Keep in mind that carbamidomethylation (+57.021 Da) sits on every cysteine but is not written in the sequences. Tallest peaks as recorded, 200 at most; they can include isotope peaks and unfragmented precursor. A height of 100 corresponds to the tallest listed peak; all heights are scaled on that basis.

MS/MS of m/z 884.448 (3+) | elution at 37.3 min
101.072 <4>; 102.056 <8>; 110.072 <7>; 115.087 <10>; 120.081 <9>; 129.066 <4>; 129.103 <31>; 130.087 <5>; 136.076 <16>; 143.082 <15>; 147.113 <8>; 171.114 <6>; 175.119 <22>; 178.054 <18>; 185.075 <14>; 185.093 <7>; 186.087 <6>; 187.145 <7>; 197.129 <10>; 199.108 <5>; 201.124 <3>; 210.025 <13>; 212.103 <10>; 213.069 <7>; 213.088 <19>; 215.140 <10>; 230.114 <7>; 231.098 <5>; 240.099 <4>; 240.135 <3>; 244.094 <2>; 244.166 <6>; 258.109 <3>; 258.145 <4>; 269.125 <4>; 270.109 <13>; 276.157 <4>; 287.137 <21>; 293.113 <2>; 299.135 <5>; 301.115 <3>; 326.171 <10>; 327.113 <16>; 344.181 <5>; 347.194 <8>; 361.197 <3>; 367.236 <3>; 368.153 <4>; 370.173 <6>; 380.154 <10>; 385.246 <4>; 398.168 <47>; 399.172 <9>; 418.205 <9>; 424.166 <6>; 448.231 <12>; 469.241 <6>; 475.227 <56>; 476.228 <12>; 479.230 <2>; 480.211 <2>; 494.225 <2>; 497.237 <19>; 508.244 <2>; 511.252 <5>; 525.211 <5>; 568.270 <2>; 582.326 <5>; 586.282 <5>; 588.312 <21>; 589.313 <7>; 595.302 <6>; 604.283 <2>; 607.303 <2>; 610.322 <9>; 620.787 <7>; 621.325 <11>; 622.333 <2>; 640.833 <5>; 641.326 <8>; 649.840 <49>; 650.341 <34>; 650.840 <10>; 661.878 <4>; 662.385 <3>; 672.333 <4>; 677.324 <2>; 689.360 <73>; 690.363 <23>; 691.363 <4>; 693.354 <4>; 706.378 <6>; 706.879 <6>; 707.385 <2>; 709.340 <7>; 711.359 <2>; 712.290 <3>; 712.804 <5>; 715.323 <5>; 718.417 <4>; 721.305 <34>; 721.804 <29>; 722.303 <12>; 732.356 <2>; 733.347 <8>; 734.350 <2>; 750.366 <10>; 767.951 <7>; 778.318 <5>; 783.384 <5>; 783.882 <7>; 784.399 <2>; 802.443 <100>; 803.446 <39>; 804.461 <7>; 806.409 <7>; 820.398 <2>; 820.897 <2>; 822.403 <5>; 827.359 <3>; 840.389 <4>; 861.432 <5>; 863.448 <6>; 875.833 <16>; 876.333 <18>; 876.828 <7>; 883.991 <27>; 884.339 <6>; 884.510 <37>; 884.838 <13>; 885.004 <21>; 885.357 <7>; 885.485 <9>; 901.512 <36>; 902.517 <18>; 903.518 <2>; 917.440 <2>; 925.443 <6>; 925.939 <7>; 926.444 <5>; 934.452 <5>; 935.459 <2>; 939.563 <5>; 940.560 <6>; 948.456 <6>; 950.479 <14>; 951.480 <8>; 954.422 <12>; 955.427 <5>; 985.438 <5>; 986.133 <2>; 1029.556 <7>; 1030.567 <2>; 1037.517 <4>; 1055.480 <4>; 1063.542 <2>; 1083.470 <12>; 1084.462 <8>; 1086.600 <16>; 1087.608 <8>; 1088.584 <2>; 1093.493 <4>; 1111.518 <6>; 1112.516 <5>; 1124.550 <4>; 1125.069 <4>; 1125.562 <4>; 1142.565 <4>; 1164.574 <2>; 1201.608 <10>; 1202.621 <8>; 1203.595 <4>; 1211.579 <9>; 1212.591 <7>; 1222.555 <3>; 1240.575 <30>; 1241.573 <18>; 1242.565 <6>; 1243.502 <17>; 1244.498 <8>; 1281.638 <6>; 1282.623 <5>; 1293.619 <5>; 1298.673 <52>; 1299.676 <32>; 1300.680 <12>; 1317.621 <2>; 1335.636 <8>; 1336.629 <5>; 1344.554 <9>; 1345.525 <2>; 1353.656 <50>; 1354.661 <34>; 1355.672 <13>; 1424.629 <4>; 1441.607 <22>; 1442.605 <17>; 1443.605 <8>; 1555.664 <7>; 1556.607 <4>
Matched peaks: 101.07 imm Q, 102.06 imm E, 115.09 a2, 136.08 imm Y, 143.08 b2, 171.11 int IG, 175.12 y1, 185.09 int PD-CO, 186.09 int GQ, 187.15 int IT-CO, 197.13 int IT-H2O, 201.12 int SL, 212.10 b3-H2O, 213.09 int PD, 215.14 int IT, 230.11 b3, 240.14 int EK-H2O, 244.09 int NE, 258.15 int EK, 270.11 int PDG, 287.14 y2-NH3, 293.11 int YE, 299.14 b4-H2O, 301.12 int DGQ, 326.17 int LPD, 385.25 int ITIG, 398.17 int PDGQ, 399.17 int PDGQ iso1, 418.21 y3, 475.23 y4, 476.23 y4 iso1, 497.24 int PDGQV, 508.24 int EKSY, 586.28 b7-H2O, 588.31 y5, 589.31 y5 iso1, 610.32 int PDGQVI, 620.79 b12++, 640.83 y12-H2O++, 641.33 y12-NH3++, 649.84 y12++, 650.34 y12++ iso1, 650.84 y12++ iso2, 672.33 y6-NH3, 677.32 b13++, 689.36 y6, 690.36 y6 iso1, 691.36 y6 iso2, 706.38 y13++, 706.88 y13++ iso1, 707.39 y13++ iso2, 715.32 b8-H2O, 802.44 y7, 803.45 y7 iso1, 861.43 b9, 901.51 y8, 902.52 y8 iso1, 903.52 y8 iso2, 925.44 b18++, 925.94 b18++ iso1, 926.44 b18++ iso2, 948.46 b10, 1086.60 y10, 1087.61 y10 iso1, 1111.52 b11, 1112.52 b11 iso1, 1201.61 y11, 1202.62 y11 iso1, 1222.56 b12-H2O, 1240.58 b12, 1241.57 b12 iso1, 1242.57 b12 iso2, 1281.64 y12-NH3, 1298.67 y12, 1299.68 y12 iso1, 1300.68 y12 iso2, 1335.64 b13-H2O, 1336.63 b13-H2O iso1, 1353.66 b13, 1354.66 b13 iso1, 1355.67 b13 iso2
Match: AASSSSLEKSYELPDGQVITIGNER (high, 99%)
Formula: C112H183N31O43
Precursor neutral mass: 2650.322 Da

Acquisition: The sample material stems from Homo sapiens. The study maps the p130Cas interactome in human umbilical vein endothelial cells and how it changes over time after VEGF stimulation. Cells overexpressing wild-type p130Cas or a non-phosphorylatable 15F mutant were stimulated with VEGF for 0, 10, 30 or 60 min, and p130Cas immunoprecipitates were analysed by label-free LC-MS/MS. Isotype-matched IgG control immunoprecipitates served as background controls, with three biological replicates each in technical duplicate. MS/MS fragmentation: HCD.